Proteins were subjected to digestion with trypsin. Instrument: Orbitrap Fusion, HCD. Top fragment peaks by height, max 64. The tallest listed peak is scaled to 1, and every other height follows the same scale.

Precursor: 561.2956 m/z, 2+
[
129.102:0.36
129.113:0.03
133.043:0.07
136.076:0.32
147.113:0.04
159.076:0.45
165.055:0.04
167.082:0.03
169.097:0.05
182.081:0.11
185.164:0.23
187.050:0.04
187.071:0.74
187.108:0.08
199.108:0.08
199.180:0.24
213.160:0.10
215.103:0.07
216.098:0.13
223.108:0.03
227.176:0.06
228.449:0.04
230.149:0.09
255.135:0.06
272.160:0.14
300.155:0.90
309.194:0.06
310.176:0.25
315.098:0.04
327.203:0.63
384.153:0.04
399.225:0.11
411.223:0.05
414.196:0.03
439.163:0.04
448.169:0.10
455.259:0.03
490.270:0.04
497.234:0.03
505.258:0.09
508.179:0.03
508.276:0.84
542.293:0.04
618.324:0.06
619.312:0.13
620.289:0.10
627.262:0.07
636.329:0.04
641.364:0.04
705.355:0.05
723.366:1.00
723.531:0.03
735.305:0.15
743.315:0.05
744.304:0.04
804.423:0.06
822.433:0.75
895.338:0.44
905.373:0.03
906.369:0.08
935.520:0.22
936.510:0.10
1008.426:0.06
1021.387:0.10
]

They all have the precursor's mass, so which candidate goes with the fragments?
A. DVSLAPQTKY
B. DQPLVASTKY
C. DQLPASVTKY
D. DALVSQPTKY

Select D (DALVSQPTKY).

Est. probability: 99%
What each peak is:
Imm-Y 136.076
a2 159.076
int VS-H2O 169.097
y1 182.081
int LV-CO 185.164
b2 187.071
int VS 187.108
int PT 199.108
int LV 213.160
int SQ 216.098
int TK 230.149
a3 272.160
b3 300.155
int PTK-H2O 309.194
y2 310.176
int PTK 327.203
b4 399.225
y3 411.223
int SQPT 414.196
int QPTK 455.259
y4-H2O 490.270
y4 508.276
y5-H2O 618.324
y5-NH3 619.312
y5 636.329
y6-H2O 705.355
y6 723.366
y7-H2O 804.423
y7 822.433
y8 935.520